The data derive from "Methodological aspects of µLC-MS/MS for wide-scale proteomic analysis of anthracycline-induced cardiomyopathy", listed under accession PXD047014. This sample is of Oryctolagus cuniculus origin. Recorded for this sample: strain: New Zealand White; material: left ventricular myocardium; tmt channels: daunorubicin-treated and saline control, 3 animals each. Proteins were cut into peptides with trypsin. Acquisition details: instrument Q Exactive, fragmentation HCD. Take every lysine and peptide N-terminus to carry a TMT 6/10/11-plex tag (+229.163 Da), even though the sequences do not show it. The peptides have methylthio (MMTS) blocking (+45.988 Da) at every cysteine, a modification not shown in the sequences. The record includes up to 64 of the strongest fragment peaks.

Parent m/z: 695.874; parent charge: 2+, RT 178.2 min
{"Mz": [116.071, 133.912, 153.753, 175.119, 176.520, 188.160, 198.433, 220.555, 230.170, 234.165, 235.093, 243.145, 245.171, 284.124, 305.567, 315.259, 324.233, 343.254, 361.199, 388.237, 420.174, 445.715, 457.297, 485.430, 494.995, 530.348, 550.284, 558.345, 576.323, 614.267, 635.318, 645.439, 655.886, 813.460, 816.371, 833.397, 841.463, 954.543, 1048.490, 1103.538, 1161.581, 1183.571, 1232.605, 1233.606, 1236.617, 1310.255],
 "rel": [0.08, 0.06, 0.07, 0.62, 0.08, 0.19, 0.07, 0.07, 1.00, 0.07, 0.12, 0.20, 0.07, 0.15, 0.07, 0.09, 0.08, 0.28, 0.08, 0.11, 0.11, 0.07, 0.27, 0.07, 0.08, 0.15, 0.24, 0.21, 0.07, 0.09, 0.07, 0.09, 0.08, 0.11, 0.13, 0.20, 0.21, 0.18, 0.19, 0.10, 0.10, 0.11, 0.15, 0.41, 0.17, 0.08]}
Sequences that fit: {"LNTPGELCIR": "99%"}
Modified residues: only the fixed ones
Elemental formula: C56[13C]4H104N15[15N]O17S2
Calculated mass: 1389.7311 Da
Intensity explained: 57%
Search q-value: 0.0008
From protein: Medium-chain acyl-CoA ligase ACSF2, mitochondrial (ACSF2, G1SI37)
Observed mass: 1389.733 Da
Peak annotations: {"y1": 175.119, "tag ion": 230.170, "internal PGE": 284.124, "a1": 315.259, "b1": 343.254, "y3-NH3": 420.174, "b2": 457.297, "a3": 530.348, "y4": 550.284, "b3": 558.345, "y7-NH3": 816.371, "y7": 833.397, "b6": 841.463, "b7": 954.543, "y9": 1048.490, "b8": 1103.538}